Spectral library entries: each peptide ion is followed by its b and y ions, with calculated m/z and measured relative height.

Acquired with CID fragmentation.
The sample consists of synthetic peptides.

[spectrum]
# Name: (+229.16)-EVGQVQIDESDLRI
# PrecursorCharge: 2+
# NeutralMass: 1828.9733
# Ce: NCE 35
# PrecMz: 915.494
# m/z,RA,Ion
288.203,210,y2
359.213,190,b1
401.287,770,y3
458.281,160,b2
515.303,90,b3
516.314,30,y4
603.346,110,y5
643.361,350,b4
686.857,10,y12^2
732.389,720,y6
736.391,10,y13^2
742.430,300,b5
847.416,140,y7
849.947,450,b13^2
870.488,330,b6
960.500,100,y8
983.572,240,b7
1088.558,160,y9
1098.599,930,b8
1187.627,140,y10
1227.642,200,b9
1314.674,40,b10
1315.685,60,y11
1372.707,260,y12
1429.701,1000,b11
1471.775,190,y13
1542.785,40,b12

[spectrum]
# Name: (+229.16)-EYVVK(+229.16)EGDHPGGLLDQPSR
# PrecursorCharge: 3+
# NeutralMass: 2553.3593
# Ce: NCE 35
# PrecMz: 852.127
# m/z,RA,Ion
301.648,10,y5^2
359.204,70,y3
471.754,30,y9^2
487.262,340,y4
520.280,40,y10^2
522.276,20,b2
539.339,40,b5^2
588.810,50,y11^2
602.289,30,y5
603.860,90,b6^2
621.345,40,b3
632.371,40,b7^2
674.834,60,y13^2
689.885,1000,b8^2
715.373,40,y6
720.413,50,b4
739.355,20,y14^2
758.414,380,b9^2
806.940,60,b10^2
828.457,60,y7
835.451,60,b11^2
863.962,10,b12^2
885.479,30,y8
917.984,40,y15^2
920.504,50,b13^2
942.500,60,y9
967.518,30,y16^2
977.046,60,b14^2
1017.052,30,y17^2
1034.559,950,b15^2
1039.553,240,y10
1077.671,30,b5
1098.589,70,b16^2
1147.115,10,b17^2
1176.612,370,y11
1190.631,60,b18^2
1206.714,40,b6
1348.660,40,y13
1378.762,80,b8
1515.821,30,b9

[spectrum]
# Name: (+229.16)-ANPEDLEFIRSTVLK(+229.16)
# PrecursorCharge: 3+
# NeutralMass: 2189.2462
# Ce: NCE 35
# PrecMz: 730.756
# m/z,RA,Ion
301.207,60,b1
376.276,130,y1
415.250,130,b2
466.808,20,y6^2
489.360,160,y2
512.303,10,b3
523.350,30,y7^2
588.428,90,y3
596.884,410,y8^2
641.346,90,b4
661.406,10,y9^2
689.476,70,y4
707.880,80,b10^2
717.948,1000,y10^2
751.396,20,b11^2
756.373,600,b5
775.461,170,y11^2
776.508,190,y5
801.920,40,b12^2
839.982,20,y12^2
851.454,40,b13^2
869.457,50,b6
888.509,370,y13^2
907.996,80,b14^2
932.609,20,y6
945.530,210,y14^2
998.499,210,b7
1145.568,50,b8
1192.761,10,y8
1258.652,30,b9

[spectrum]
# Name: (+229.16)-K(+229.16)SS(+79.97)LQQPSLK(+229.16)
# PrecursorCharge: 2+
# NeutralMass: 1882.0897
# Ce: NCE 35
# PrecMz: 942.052
# m/z,RA,Ion
376.276,360,y1
489.360,110,y2
521.827,10,y7^2
541.804,30,b5^2
576.392,40,y3
587.428,260,b1
605.326,50,y8^2
648.842,10,y9^2
654.360,40,b7^2
673.445,1000,y4
674.460,280,b2
754.418,160,b9^2
801.503,160,y5
841.458,40,b3
929.562,40,y6
1042.646,200,y7
1082.601,170,b5
1209.644,50,y8
1210.660,490,b6
1296.676,70,y9
1507.829,70,b9

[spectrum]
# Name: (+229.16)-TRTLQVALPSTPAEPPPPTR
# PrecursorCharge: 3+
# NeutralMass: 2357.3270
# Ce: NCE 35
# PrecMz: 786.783
# m/z,RA,Ion
284.166,20,y5^2
332.692,60,y6^2
373.219,20,y3
415.258,70,b5^2
464.793,140,b6^2
470.272,70,y4
481.259,90,y9^2
487.319,10,b2
500.311,660,b7^2
531.783,30,y10^2
556.853,660,b8^2
567.325,100,y5
588.367,10,b3
605.379,100,b9^2
623.825,100,y12^2
648.896,100,b10^2
664.378,1000,y6
680.367,60,y13^2
699.419,280,b11^2
701.451,30,b4
715.886,10,y14^2
747.946,20,b12^2
765.420,230,y15^2
793.420,60,y7
829.509,50,b5
847.986,490,b14^2
864.457,70,y8
896.512,70,b15^2
928.578,50,b6
945.038,20,b16^2
961.510,620,y9
993.565,10,b17^2
999.615,170,b7
1014.565,10,y19^2
1062.558,50,y10
1092.615,30,b19^2
1112.699,600,b8
1149.590,60,y11
1246.643,410,y12
1296.784,20,b10
1359.727,20,y13
1397.831,90,b11
1694.964,30,b14

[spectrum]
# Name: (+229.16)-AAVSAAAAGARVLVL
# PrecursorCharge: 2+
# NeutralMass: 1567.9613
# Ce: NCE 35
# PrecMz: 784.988
# m/z,RA,Ion
301.207,120,b1
344.254,50,y3
372.244,130,b2
399.763,30,y8^2
443.323,40,y4
470.801,10,y10^2
471.313,150,b3
506.319,10,y11^2
549.835,40,y12^2
558.345,100,b4
563.830,80,b11^2
599.424,70,y5
613.364,100,b12^2
629.382,100,b5
634.888,70,y14^2
670.461,460,y6
700.419,220,b6
719.441,1000,b14^2
727.482,180,y7
798.520,60,y8
842.493,70,b8
869.557,100,y9
899.515,30,b9
940.594,120,y10
970.552,40,b10
1011.631,130,y11
1098.663,250,y12
1197.731,80,y13
1225.721,20,b12
1268.769,80,y14
1338.806,40,b13

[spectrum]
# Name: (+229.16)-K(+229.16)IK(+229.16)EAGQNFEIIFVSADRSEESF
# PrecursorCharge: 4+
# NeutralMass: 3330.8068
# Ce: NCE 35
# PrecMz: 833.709
# m/z,RA,Ion
253.118,20,y2
598.235,10,y5
611.699,50,b10^3
649.394,140,b11^3
687.089,290,b12^3
736.112,320,b13^3
750.372,10,y13^2
754.337,20,y6
769.134,230,b14^3
778.990,20,b8^2
798.145,110,b15^3
860.166,40,b17^3
869.364,40,y7
912.200,180,b18^3
917.046,30,b10^2
940.401,50,y8
941.211,100,b19^3
973.588,60,b11^2
984.225,400,b20^3
1009.479,20,y17^2
1027.433,1000,y9
1030.130,70,b12^2
1056.250,390,b22^3
1057.770,10,b3
1103.664,40,b13^2
1126.501,30,y10
1273.570,20,y11

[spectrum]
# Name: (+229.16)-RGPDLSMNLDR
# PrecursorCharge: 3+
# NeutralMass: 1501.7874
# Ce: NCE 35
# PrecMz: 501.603
# m/z,RA,Ion
175.119,130,y1
193.639,10,b1^2
222.150,20,b2^2
270.676,20,b3^2
324.660,10,y5^2
328.190,1000,b4^2
384.732,40,b5^2
386.271,20,b1
403.230,40,y3
428.248,40,b6^2
482.232,20,y8^2
493.768,40,b7^2
517.273,60,y4
540.346,20,b3
550.790,90,b8^2
607.332,70,b9^2
648.313,50,y5
655.372,50,b4
664.845,500,b10^2
735.345,70,y6
848.429,300,y7

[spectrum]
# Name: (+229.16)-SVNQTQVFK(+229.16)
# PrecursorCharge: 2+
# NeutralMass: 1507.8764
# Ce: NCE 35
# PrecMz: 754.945
# m/z,RA,Ion
317.202,310,b1
375.739,30,y4^2
376.276,630,y1
416.271,280,b2
426.263,10,y5^2
490.292,10,y6^2
523.344,1000,y2
530.314,350,b3
547.314,130,y7^2
596.848,30,y8^2
622.413,550,y3
658.372,530,b4
759.420,110,b5
851.519,640,y5
887.478,660,b6
979.577,230,y6
986.547,690,b7
1093.620,580,y7
1133.615,440,b8
1192.689,250,y8

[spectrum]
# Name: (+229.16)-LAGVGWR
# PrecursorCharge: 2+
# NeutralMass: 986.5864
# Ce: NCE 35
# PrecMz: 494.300
# m/z,RA,Ion
175.119,310,y1
343.254,380,b1
361.198,30,y2
414.291,260,b2
418.220,90,y3
471.313,290,b3
517.288,40,y4
570.381,630,b4
574.310,260,y5
627.403,1000,b5
645.347,800,y6
813.482,420,b6